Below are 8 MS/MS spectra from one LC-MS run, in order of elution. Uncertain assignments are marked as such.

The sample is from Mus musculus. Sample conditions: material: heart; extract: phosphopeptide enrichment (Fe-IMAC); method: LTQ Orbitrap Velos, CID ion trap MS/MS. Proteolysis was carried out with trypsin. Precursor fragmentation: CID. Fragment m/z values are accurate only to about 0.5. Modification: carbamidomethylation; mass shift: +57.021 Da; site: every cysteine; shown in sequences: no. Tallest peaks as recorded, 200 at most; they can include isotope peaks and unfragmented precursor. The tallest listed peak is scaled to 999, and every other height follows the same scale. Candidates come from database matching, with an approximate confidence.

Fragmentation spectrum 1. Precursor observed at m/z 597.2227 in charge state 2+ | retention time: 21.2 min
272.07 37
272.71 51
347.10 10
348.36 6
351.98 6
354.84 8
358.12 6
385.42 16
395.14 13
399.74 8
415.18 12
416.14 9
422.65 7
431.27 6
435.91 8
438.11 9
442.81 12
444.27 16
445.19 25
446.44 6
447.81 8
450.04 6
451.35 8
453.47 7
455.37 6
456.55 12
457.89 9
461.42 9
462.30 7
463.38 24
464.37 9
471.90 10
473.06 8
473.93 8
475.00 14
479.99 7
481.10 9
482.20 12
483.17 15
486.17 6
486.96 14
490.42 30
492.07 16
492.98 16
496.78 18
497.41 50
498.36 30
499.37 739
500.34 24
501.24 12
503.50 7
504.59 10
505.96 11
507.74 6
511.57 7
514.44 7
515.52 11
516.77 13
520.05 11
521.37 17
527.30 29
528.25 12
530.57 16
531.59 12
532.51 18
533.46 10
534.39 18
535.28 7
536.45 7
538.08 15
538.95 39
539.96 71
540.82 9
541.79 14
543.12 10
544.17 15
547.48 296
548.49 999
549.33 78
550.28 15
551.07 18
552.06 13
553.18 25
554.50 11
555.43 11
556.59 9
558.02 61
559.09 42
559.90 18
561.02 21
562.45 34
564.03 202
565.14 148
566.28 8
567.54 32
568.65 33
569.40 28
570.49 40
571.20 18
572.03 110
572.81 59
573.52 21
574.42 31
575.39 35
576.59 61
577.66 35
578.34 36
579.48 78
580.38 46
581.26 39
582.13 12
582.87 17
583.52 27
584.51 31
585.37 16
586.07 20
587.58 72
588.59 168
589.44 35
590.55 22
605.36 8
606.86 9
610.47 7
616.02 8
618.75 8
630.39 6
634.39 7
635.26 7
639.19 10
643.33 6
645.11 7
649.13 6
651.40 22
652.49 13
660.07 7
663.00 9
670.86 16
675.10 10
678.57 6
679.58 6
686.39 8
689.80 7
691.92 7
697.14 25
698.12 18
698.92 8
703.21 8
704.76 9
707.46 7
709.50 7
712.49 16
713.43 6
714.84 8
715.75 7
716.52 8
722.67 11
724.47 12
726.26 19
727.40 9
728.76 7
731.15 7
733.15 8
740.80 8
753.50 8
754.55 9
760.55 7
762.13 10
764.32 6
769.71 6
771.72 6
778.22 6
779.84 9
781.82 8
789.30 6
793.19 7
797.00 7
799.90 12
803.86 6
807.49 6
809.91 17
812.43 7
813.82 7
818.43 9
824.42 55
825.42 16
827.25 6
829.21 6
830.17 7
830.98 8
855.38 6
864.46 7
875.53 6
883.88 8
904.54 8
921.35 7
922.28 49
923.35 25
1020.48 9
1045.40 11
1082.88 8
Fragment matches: 272.07 y2; 445.19 b4-H3PO4; 497.41 y4; 548.49 precursor-H3PO4^2; 651.40 y6; 697.14 b6; 824.42 b8-H3PO4; 825.42 b8-H3PO4 M+1; 922.28 b8; 923.35 b8 M+1
Top candidate: (pyro)-QPS(ph)S(ph)PGPQPR
Posterior probability: 0.98
Alternatives: none
Modifications: cyclisation to pyroglutamate on the N-terminus, phosphorylation on S3 and phosphorylation on S4
Bond coverage: 3 of 9
Order not shown by the fragments: Q1-S4, P5-G6, P7-Q8, P9-R10

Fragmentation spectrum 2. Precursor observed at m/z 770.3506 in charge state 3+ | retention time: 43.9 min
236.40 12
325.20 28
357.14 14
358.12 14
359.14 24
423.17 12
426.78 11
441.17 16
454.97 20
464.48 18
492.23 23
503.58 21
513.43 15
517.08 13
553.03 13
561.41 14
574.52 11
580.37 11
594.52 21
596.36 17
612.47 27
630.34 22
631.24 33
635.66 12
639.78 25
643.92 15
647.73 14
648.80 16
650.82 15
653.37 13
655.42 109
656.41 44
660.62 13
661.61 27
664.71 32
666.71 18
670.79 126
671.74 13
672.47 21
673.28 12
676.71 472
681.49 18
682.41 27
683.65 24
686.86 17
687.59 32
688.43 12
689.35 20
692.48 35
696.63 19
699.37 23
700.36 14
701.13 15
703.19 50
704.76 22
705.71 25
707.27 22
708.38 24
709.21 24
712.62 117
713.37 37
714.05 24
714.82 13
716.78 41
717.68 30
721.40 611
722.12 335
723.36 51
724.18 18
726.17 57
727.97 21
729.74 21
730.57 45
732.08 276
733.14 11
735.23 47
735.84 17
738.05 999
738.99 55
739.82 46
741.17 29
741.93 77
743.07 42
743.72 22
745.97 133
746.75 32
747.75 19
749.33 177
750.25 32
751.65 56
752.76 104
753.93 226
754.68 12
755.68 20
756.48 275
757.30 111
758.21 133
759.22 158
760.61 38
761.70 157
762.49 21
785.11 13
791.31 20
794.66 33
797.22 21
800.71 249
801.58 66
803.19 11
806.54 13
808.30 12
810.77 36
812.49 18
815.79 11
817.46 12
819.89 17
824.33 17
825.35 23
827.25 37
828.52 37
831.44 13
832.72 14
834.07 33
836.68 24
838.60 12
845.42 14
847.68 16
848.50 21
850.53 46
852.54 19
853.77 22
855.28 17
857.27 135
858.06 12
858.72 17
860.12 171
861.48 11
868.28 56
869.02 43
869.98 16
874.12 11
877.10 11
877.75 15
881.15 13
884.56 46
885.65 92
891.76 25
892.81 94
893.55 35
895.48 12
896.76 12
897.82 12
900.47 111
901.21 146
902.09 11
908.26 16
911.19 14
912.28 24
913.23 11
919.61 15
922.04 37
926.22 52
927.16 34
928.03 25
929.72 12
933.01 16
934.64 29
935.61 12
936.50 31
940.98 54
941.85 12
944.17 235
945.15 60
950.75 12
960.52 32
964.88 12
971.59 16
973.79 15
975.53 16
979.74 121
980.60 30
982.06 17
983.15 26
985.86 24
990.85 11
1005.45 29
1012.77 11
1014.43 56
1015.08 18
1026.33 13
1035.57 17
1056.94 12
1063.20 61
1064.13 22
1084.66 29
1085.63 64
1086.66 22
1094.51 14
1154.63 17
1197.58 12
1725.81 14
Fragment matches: 325.20 b4-H3PO4; 359.14 y3; 492.23 b5-H2O; 676.71 y21-H2O^3 or y21-NH3^3; 699.37 b8-H3PO4; 713.37 y14^2; 732.08 b15^2; 738.05 precursor-H3PO4^3; 797.22 b8; 800.71 y16^2; 857.27 y17^2; 900.47 y18^2; 934.64 y9; 935.61 y9 M+1; 944.17 y19^2; 979.74 y20^2; 1005.45 y10
Top candidate: S(ph)PSASSLSSM(ox)SSVASSVSSKPSR
Posterior probability: 0.80
Alternatives: SPS(ph)ASSLSSM(ox)SSVASSVSSKPSR 0.15
Same sequence; the site is what is uncertain.

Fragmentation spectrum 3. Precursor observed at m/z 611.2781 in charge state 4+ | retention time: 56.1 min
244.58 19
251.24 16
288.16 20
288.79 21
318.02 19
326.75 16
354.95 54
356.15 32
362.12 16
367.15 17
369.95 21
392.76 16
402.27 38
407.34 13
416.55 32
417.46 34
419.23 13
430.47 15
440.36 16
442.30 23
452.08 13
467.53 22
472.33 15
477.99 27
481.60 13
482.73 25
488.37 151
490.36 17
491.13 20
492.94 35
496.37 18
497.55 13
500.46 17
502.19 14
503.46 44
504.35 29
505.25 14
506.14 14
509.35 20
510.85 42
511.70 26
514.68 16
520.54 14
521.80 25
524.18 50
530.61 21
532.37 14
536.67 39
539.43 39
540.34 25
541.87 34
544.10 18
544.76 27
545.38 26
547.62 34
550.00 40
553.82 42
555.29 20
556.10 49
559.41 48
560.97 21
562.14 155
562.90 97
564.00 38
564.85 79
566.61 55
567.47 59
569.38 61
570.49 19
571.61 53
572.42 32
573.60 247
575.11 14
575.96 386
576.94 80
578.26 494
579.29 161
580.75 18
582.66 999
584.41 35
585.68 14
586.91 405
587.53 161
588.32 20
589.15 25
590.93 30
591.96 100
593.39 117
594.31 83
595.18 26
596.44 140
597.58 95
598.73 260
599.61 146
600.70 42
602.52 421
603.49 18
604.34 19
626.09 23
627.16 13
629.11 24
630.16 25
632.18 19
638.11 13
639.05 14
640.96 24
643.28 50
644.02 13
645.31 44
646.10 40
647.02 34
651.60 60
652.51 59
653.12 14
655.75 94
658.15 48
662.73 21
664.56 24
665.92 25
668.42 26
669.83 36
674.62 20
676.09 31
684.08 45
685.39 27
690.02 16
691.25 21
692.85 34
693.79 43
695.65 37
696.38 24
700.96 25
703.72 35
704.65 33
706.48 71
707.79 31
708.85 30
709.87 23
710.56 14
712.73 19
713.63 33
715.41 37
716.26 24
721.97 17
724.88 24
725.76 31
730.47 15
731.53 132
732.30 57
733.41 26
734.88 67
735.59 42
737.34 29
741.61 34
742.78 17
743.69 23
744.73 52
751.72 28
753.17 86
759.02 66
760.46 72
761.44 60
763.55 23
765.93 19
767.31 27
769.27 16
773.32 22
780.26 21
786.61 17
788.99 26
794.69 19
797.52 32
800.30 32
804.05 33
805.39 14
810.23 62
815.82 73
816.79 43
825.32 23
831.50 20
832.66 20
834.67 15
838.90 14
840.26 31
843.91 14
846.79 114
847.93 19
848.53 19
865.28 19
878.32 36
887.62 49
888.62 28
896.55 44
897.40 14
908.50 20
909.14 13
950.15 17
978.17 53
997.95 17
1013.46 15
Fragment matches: 488.37 y4; 586.91 precursor-H3PO4^4; 753.17 b13-H3PO4^2
Top candidate: YS(ph)TYHVPTKEETSTSYAELR
Posterior probability: 0.20
Alternatives: YSTYHVPTKEETS(ph)TSYAELR 0.15; YSTYHVPTKEETSTS(ph)YAELR 0.10; YSTY(ph)HVPTKEETSTSYAELR 0.10
Same sequence; the site is what is uncertain.

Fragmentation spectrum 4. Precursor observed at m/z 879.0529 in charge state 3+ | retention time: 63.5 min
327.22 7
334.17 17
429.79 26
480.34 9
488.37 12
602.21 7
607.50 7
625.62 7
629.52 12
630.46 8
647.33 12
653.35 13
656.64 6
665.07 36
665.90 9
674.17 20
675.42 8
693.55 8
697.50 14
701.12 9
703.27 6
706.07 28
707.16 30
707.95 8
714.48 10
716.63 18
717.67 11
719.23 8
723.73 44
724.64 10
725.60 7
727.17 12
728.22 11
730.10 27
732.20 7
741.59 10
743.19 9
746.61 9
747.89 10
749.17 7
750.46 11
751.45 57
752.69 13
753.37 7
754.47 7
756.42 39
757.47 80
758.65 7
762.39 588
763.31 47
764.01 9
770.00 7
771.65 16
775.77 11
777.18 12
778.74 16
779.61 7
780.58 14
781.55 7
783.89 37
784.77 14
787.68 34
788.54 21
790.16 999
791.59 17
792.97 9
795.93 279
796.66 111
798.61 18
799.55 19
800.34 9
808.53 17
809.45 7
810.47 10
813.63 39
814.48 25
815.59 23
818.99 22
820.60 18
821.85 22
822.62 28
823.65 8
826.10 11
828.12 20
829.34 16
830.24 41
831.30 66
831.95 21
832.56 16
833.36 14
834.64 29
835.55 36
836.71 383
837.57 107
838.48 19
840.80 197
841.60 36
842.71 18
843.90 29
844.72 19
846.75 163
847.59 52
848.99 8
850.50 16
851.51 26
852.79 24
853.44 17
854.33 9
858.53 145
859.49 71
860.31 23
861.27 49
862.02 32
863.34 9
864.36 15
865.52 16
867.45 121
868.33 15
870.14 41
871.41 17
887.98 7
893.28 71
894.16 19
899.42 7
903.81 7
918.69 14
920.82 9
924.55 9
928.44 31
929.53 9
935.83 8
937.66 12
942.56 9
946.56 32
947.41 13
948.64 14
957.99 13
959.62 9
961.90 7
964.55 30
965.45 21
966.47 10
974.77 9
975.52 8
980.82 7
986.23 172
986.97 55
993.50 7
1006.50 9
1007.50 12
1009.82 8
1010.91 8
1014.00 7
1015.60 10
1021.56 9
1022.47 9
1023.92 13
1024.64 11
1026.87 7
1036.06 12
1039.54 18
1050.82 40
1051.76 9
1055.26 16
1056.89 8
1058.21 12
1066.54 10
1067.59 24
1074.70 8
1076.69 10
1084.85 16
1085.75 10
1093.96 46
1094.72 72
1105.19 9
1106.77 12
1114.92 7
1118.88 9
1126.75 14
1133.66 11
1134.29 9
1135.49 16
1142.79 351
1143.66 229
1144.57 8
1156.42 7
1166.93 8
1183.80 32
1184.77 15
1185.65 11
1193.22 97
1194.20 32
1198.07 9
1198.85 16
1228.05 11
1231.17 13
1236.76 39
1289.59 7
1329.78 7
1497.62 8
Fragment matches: 429.79 y8^2; 762.39 y20^3; 795.93 y21^3; 836.71 y14^2; 840.80 b15-H3PO4^2; 843.90 y15-H3PO4^2; 846.75 precursor-H3PO4^3; 851.51 b8; 858.53 y8; 859.49 y8 M+1; 964.55 b9; 965.45 b9 M+1; 986.23 y17^2; 1142.79 y20^2; 1193.22 y21^2; 1236.76 y22^2
Top candidate: YSTPSEGEIPERYST(ph)PSGEALER
Posterior probability: 0.55
Alternatives: YSTPSEGEIPERYS(ph)TPSGEALER 0.20; YSTPSEGEIPERY(ph)STPSGEALER 0.10
Same sequence; the site is what is uncertain.

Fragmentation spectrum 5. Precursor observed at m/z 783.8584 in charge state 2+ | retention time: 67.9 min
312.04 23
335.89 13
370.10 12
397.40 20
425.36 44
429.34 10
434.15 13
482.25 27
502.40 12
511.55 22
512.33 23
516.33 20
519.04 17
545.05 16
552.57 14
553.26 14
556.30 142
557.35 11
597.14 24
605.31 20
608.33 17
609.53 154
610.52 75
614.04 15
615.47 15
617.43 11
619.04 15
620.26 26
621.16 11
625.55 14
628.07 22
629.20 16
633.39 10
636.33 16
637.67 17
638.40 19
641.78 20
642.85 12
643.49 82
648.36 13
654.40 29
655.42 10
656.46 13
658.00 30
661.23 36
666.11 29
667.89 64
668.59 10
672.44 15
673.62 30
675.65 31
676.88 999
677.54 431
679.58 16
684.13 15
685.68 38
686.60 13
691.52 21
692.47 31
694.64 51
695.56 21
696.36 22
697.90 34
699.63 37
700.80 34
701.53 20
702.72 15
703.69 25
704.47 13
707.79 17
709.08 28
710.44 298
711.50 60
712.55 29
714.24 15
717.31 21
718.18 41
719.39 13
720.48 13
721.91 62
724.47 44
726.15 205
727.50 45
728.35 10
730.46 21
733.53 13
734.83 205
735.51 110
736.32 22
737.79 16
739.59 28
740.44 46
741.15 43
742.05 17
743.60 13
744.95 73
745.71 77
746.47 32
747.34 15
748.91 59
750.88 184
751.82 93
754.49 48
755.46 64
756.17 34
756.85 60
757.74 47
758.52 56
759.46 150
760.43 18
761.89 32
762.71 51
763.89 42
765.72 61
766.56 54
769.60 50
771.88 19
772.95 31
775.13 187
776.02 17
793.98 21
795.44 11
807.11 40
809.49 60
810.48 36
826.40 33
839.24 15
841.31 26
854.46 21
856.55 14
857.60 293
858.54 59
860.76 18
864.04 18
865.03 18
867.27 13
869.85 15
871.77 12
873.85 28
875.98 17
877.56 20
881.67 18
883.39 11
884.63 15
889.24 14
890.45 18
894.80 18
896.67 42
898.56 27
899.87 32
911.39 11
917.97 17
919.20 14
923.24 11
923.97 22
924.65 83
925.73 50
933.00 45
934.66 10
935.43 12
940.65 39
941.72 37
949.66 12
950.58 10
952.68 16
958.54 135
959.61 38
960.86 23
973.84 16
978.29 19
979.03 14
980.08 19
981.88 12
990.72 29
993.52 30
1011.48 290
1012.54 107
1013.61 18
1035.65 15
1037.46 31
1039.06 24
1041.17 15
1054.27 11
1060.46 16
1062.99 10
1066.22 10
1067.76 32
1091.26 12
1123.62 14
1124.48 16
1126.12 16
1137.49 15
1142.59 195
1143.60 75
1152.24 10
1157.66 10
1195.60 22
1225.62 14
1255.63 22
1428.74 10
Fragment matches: 425.36 b4; 512.33 y4; 556.30 b5; 557.35 b5 M+1; 609.53 y5; 610.52 y5 M+1; 643.49 b6; 676.88 y12^2; 710.44 y6; 740.44 b7-H2O; 758.52 b7; 775.13 precursor-H2O^2; 809.49 y7; 810.48 y7 M+1; 826.40 y8-H3PO4; 857.60 b8; 858.54 b8 M+1; 924.65 y8; 925.73 y8 M+1; 940.65 b9-H2O; 958.54 b9; 959.61 b9 M+1; 993.52 y9-H2O; 1011.48 y9; 1012.54 y9 M+1; 1142.59 y10; 1143.60 y10 M+1; 1255.63 y11
Top candidate: VDPIMSDVTPTS(ph)PK
Posterior probability: 0.90
Alternatives: VDPIMSDVTPT(ph)SPK 0.10
Same sequence; the site is what is uncertain.
Modifications: phosphorylation on S12
Bond coverage: 9 of 13
Order not shown by the fragments: V1-D2, T11-K14

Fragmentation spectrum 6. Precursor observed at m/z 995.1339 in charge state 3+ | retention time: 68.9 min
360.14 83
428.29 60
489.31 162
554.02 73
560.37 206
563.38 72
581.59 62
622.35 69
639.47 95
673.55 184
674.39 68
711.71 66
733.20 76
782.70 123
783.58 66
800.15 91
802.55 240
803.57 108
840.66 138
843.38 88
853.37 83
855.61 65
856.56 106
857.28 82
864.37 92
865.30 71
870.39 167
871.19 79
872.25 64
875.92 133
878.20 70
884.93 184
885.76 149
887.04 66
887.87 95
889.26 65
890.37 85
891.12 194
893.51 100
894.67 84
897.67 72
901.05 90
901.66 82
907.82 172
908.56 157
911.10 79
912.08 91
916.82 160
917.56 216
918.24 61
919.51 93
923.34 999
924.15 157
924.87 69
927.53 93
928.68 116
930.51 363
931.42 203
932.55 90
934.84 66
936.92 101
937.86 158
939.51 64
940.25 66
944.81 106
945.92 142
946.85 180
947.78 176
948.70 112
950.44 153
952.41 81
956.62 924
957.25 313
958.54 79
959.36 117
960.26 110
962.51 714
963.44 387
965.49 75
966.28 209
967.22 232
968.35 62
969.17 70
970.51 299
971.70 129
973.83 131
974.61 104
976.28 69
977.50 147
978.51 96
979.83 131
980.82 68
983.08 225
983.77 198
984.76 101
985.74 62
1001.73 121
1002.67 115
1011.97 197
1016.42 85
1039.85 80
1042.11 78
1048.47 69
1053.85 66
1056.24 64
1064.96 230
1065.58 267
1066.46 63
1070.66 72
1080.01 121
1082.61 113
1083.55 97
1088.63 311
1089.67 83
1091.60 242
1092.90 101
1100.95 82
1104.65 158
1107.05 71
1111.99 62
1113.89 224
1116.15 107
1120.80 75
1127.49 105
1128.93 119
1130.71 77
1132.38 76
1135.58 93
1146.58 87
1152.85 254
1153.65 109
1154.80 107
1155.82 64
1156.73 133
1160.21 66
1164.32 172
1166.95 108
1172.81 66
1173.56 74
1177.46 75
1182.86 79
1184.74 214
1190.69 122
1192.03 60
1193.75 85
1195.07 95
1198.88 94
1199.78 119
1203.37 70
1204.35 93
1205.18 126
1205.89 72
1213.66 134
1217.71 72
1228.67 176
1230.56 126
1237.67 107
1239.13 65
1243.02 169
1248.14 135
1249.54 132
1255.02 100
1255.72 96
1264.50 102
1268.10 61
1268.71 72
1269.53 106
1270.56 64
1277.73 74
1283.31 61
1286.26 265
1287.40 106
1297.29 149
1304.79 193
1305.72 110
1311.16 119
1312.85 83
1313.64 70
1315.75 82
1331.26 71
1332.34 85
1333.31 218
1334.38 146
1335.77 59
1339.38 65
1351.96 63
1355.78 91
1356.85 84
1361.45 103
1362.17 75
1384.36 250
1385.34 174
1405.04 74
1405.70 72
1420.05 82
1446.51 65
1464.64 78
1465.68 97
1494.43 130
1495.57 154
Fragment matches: 489.31 y4; 560.37 y5; 711.71 b14-H3PO4^2; 782.70 y14^2; 802.55 y7; 803.57 y7 M+1; 840.66 b15^2; 855.61 b8; 923.34 y25^3; 930.51 y8; 931.42 y8 M+1; 962.51 precursor-H3PO4^3; 966.28 y17^2 or y26^3; 1088.63 y10; 1089.67 y10 M+1; 1091.60 b20^2; 1107.05 b21-H3PO4^2; 1217.71 y11; 1248.14 b23^2; 1286.26 y23^2; 1312.85 b24^2; 1384.36 y25^2; 1464.64 y13
Top candidate: SEPVSVQKPTVTS(ph)VCSESAQELAEGQR
Posterior probability: 0.65
Alternatives: SEPVSVQKPTVT(ph)SVCSESAQELAEGQR 0.15; SEPVSVQKPT(ph)VTSVCSESAQELAEGQR 0.10
Same sequence; the site is what is uncertain.

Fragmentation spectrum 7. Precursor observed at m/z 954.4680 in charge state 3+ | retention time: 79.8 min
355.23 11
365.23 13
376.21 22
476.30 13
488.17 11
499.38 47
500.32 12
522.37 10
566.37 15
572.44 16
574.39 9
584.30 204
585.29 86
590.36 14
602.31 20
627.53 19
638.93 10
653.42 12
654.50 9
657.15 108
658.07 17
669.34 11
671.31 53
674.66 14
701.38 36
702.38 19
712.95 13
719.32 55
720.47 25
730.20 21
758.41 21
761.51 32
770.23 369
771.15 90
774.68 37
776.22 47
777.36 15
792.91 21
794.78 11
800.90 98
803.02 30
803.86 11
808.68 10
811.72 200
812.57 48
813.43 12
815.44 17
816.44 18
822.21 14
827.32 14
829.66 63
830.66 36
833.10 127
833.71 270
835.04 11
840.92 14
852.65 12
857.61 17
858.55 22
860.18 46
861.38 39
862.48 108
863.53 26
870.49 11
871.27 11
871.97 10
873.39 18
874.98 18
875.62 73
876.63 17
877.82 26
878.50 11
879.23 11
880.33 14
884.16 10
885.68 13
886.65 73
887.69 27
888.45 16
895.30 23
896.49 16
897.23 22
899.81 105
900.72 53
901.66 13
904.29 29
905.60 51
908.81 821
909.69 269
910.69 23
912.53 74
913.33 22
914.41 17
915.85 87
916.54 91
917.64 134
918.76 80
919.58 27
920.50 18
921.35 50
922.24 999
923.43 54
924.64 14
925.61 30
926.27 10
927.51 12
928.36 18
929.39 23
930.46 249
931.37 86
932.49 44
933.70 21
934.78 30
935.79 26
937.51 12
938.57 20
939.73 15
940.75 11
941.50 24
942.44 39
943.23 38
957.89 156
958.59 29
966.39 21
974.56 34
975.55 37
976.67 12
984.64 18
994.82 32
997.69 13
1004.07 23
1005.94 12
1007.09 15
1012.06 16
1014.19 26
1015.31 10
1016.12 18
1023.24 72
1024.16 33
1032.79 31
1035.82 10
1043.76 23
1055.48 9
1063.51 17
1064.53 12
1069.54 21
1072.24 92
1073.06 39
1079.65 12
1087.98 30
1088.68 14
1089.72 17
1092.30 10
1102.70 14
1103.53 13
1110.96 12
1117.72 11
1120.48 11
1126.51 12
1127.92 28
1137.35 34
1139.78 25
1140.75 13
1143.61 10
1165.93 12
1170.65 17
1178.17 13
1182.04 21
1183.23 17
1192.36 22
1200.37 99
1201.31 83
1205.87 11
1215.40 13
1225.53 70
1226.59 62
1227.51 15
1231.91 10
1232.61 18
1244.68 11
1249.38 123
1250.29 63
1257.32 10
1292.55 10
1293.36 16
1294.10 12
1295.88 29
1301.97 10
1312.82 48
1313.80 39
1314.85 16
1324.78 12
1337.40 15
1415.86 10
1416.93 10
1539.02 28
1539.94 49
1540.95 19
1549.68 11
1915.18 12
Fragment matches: 499.38 y4; 500.32 y4 M+1; 657.15 y11^2; 701.38 b7-H2O; 702.38 b7-H2O M+1; 719.32 b7; 720.47 b7 M+1; 770.23 y13^2; 776.22 b8; 777.36 b8 M+1; 800.90 y21^3; 811.72 y14-H3PO4^2; 833.10 y22^3 or b9; 862.48 y23^3; 875.62 y7; 876.63 y7 M+1; 895.30 b18-H3PO4^2; 908.81 y15^2 or y16-H3PO4^2; 916.54 y24^3; 922.24 precursor-H3PO4^3; 930.46 b10-H2O; 957.89 y16^2; 974.56 y8; 1023.24 y19-H3PO4^2; 1043.76 y18^2; 1072.24 y19^2; 1200.37 y22-H3PO4^2 or y21^2; 1225.53 b13-H3PO4; 1226.59 b13-H3PO4 M+1; 1249.38 y22^2; 1312.82 y11; 1313.80 y11 M+1; 1539.02 y13
Top candidate: GGYSPQEGGDPPT(ph)PEPLKVTFKPQVR
Posterior probability: 0.99
Alternatives: none
Modifications: phosphorylation on T13
Bond coverage: 12 of 25
Order not shown by the fragments: Q6-E7, G9-D10, P11-T13, P14-E15, P16-K18, T20-K22, P23-R26

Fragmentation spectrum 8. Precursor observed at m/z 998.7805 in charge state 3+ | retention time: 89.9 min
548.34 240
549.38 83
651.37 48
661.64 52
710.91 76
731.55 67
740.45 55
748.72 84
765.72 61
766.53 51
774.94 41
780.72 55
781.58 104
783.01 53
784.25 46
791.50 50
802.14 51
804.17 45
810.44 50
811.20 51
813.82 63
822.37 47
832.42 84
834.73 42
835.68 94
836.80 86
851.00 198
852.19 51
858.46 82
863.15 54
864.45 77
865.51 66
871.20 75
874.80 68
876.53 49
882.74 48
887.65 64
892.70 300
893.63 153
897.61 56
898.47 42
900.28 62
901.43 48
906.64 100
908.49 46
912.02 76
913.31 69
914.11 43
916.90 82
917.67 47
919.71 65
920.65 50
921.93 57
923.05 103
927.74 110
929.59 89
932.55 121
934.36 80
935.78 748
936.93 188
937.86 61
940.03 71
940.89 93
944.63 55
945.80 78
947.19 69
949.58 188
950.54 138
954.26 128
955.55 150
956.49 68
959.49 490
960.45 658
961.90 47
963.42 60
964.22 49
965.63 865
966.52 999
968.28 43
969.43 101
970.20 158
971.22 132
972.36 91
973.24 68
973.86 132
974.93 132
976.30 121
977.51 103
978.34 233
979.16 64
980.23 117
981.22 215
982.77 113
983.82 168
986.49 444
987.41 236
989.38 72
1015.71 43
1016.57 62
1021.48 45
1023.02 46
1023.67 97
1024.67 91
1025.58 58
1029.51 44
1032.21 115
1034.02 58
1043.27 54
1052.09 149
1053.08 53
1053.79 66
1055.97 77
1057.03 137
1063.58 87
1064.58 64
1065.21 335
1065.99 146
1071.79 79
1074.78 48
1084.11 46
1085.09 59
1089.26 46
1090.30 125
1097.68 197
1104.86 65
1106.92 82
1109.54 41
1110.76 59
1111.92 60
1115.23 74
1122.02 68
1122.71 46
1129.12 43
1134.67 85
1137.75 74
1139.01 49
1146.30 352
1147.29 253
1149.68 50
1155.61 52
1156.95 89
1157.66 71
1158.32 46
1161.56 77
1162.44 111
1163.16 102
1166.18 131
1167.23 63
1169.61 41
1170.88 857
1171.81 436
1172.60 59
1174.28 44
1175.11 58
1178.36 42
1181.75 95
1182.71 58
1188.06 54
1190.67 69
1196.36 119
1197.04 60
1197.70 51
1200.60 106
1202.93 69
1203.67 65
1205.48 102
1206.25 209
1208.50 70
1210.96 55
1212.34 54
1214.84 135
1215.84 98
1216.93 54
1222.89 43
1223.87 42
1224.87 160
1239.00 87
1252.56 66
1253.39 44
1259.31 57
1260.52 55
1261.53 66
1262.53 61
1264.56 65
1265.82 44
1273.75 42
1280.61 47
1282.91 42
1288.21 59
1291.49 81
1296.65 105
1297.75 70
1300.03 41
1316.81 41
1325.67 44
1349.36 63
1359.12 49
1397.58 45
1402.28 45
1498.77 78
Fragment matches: 548.34 y4; 549.38 y4 M+1; 858.46 b16-H3PO4^2; 916.90 y17^2; 935.78 b17^2; 966.52 precursor-H3PO4^3; 981.22 y18^2; 986.49 b18^2; 1023.67 y9; 1052.09 b19^2; 1162.44 b10; 1181.75 y11; 1182.71 y11 M+1; 1296.65 y12; 1297.75 y12 M+1
Top candidate: S(ph)LDSAETYSQHAQSLDGTMGSSIPLYR
Posterior probability: 0.35
Alternatives: SLDS(ph)AETYSQHAQSLDGTMGSSIPLYR 0.30; SLDSAETY(ph)SQHAQSLDGTMGSSIPLYR 0.25; SLDSAET(ph)YSQHAQSLDGTMGSSIPLYR 0.10
Same sequence; the site is what is uncertain.